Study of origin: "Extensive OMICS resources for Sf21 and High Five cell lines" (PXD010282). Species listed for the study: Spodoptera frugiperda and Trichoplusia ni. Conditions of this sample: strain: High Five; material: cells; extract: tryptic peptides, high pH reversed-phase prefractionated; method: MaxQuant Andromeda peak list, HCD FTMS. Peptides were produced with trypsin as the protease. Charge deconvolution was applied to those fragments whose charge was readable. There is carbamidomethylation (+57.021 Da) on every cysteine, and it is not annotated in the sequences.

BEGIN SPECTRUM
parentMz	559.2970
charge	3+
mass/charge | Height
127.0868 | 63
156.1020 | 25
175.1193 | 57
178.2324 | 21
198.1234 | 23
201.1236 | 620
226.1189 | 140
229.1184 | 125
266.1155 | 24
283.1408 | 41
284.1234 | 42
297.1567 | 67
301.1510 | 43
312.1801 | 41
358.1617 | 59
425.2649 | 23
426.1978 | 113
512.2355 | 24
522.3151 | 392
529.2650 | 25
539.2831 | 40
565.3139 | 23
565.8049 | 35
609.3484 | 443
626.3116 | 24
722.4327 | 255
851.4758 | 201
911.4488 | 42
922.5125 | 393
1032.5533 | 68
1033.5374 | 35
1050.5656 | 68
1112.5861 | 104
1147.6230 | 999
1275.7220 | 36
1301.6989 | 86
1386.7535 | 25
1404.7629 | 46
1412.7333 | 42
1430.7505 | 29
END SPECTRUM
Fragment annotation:
| m/z | ion |
|---|---|
| 175.1193 | y1 |
| 198.1234 | internal PQ-CO |
| 201.1236 | internal IS |
| 226.1189 | internal PQ |
| 297.1567 | internal PQA |
| 312.1801 | y2 |
| 425.2649 | y3 |
| 426.1978 | internal PQAE |
| 512.2355 | b4-NH3 |
| 522.3151 | y4 |
| 529.2650 | b4 |
| 539.2831 | internal PQAEI |
| 565.3139 | y10-H2O^2 |
| 565.8049 | y10-NH3^2 |
| 609.3484 | y5 |
| 626.3116 | b5 |
| 722.4327 | y6 |
| 851.4758 | y7 |
| 922.5125 | y8 |
| 1032.5533 | y9-H2O |
| 1033.5374 | y9-NH3 |
| 1050.5656 | y9 |
| 1147.6230 | y10 |
| 1275.7220 | y11 |
| 1386.7535 | y12-H2O |
| 1404.7629 | y12 |
Proposed sequence: (carb)-DIEKPQAEISPIHR
Est. probability: 0.80
Runners-up: -
Precursor neutral mass: 1674.869 Da